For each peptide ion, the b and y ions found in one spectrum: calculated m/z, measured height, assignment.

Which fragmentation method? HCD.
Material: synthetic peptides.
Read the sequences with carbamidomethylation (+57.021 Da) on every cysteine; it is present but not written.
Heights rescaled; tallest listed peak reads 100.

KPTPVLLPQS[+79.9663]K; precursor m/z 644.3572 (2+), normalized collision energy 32
147.113; 18% y1
226.155; 100% b2
314.111; 8% y2
327.203; 30% b3
523.324; 9% b5
539.223; 50% y4
580.310; 6% y10^2
636.408; 13% b6
652.307; 11% y5
749.492; 94% b7
765.391; 7% y6
961.512; 16% y8
974.603; 17% b9
1159.612; 6% y10

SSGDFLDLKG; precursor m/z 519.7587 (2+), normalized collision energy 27
175.071; 83% b2
204.134; 31% y2
232.093; 4% b3
317.218; 37% y3
346.703; 4% y6^2
347.120; 22% b4
404.216; 1% y7^2
432.245; 34% y4
432.727; 1% y8^2
476.243; 11% y9^2
482.243; 1% b9^2
494.188; 9% b5
545.329; 32% y5
607.272; 4% b6
692.398; 34% y6
722.299; 5% b7
807.425; 19% y7
835.383; 3% b8
864.446; 100% y8
951.478; 14% y9

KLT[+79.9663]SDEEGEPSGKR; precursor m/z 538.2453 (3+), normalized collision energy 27
175.119; 4% y1
242.186; 5% b2
272.664; 83% y5^2
337.185; 2% y6^2
360.235; 4% y3
365.696; 9% y7^2
423.200; 4% b3
430.217; 5% y8^2
442.176; 4% b7^2
447.267; 9% y4
470.687; 2% b8^2
494.738; 3% y9^2
535.208; 2% b9^2
544.320; 100% y5
595.768; 9% y11^2
625.259; 6% b5
673.363; 3% y6
730.384; 11% y7
742.817; 3% y13^2
754.302; 15% b6
883.344; 13% b7
940.366; 26% b8
1069.409; 20% b9

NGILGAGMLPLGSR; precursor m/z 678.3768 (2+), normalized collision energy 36
172.072; 51% b2
175.119; 11% y1
285.156; 71% b3
319.172; 3% y3
398.240; 1% b4
529.309; 35% y5
642.393; 14% y6
773.434; 10% y7
830.455; 46% y8
901.492; 22% y9
958.514; 100% y10
1071.598; 84% y11
1184.682; 1% y12

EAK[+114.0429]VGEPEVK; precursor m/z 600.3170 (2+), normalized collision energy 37
147.113; 26% y1
201.087; 2% b2
246.181; 50% y2
443.225; 29% b3
472.277; 100% y4
500.277; 7% y8^2
542.293; 5% b4
601.319; 5% y5
658.341; 95% y6
757.409; 63% y7
999.547; 5% y8

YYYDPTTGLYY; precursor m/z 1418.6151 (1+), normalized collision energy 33
327.134; 100% b2
345.145; 39% y2
490.197; 19% b3
605.224; 52% b4
702.277; 9% b5
803.325; 13% b6
814.398; 91% y7
904.372; 15% b7
961.394; 42% b8
1074.478; 47% b9

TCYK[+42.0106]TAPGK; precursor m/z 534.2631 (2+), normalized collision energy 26
147.113; 4% y1
204.134; 7% y2
262.086; 53% b2
301.187; 64% y3
372.224; 16% y4
403.724; 8% y7^2
425.149; 6% b3
473.272; 24% y5
483.739; 31% y8^2
595.254; 8% b4
643.377; 29% y6
696.302; 3% b5
767.339; 7% b6
806.441; 100% y7
864.392; 1% b7
966.471; 5% y8